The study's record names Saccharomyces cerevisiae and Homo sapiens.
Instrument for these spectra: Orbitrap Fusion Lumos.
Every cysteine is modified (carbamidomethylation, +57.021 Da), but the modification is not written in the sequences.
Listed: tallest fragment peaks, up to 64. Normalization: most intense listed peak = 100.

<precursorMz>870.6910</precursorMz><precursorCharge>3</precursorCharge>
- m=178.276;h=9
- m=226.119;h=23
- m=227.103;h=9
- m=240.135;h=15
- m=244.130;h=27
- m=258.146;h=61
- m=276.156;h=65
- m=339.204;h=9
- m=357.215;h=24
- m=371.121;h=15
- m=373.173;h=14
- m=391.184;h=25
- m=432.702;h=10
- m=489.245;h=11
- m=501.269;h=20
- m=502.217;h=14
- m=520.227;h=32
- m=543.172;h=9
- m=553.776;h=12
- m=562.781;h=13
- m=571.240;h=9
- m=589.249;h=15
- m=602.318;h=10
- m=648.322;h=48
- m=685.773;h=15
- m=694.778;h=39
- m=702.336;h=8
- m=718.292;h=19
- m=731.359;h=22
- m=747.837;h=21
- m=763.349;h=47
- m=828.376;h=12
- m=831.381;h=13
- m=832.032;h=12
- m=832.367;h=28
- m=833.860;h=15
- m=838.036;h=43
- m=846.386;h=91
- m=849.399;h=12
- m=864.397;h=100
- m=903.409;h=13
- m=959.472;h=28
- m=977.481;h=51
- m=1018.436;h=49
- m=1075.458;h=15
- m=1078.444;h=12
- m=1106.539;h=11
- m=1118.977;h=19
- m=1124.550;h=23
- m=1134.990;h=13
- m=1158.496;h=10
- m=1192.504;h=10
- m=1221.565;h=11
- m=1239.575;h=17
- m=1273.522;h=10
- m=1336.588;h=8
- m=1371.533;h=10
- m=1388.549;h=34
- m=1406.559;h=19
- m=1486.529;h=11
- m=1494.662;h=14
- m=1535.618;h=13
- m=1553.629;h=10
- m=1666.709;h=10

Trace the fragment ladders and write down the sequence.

The neutral mass calculated from the precursor m/z 870.6910 and charge 3+ is 2609.051 Da.

From the C-terminus, the y series, with water plus one proton (19.018) as its origin:
y2 276.156: +257.138 = a mass that would fit E + K, or R + T
y3 391.184: +115.028 = D
y4 520.227: +129.043 = E
y5 648.322: +128.095 = K
y6 763.349: +115.027 = D
y7 864.397: +101.048 = T
y8 977.481: +113.084 = L/I
y9 1124.550: +147.069 = F
y10 1239.575: +115.025 = D
y? 1535.618: +296.043 = a stretch of undetermined residues
Between the last y ion and the whole peptide (MH+): 1074.44 = a stretch of undetermined residues

b ladder (N-terminus first), start = proton (1.007):
b2 244.130: +243.123 = a mass that would fit D + K, or R + S
b3 357.215: +113.085 = L/I
b5 501.269: +144.054 = a mass that would fit G + S
b6 602.318: +101.049 = T
b7 731.359: +129.041 = E
b8 846.386: +115.027 = D
b9 903.409: +57.023 = G
b10 1018.436: +115.027 = D
b11 1075.458: +57.022 = G
b? 1486.529: +411.071 = a stretch of undetermined residues

Sequence with mass gaps: [gap 243.123]L[gap 144.054]TEDGDG[gap 296.043]DFLTDKED[gap 257.138]. Read L as L or I.

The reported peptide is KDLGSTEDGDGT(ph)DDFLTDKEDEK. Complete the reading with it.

Gap 243.123 -> KD (243.122)
Gap 144.054 -> GS (144.053)
Gap 296.043 -> T(ph)D (296.041)
Gap 257.138 -> EK (257.138)
The peptide's calculated mass is 2609.054 Da.

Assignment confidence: 0.99
Peaks accounted for: 226.119 is b2-H2O; 227.103 is b2-NH3; 244.130 is b2; 258.146 is y2-H2O; 276.156 is y2; 339.204 is b3-H2O; 357.215 is b3; 373.173 is y3-H2O; 391.184 is y3; 432.702 is y7++; 489.245 is y8++; 501.269 is b5; 502.217 is y4-H2O; 520.227 is y4; 553.776 is y9-H2O++; 562.781 is y9++; 602.318 is b6; 648.322 is y5; 694.778 is b14-H3PO4++; 731.359 is b7; 747.837 is y13-H3PO4++; 763.349 is y6; 828.376 is b8-H2O; 833.860 is y15-H3PO4++; 838.036 is precursor-H3PO4+++; 846.386 is b8; 864.397 is y7; 903.409 is b9; 959.472 is y8-H2O; 977.481 is y8; 1018.436 is b10; 1075.458 is b11; 1078.444 is y20-H3PO4++; 1106.539 is y9-H2O; 1118.977 is b21-H3PO4++; 1124.550 is y9; 1134.990 is y21-H3PO4++; 1158.496 is b12-H3PO4; 1192.504 is y22-H3PO4++; 1221.565 is y10-H2O; 1239.575 is y10; 1273.522 is b13-H3PO4; 1336.588 is y11-H2O; 1388.549 is b14-H3PO4; 1486.529 is b14; 1494.662 is y13-H3PO4; 1535.618 is y12; 1666.709 is y15-H3PO4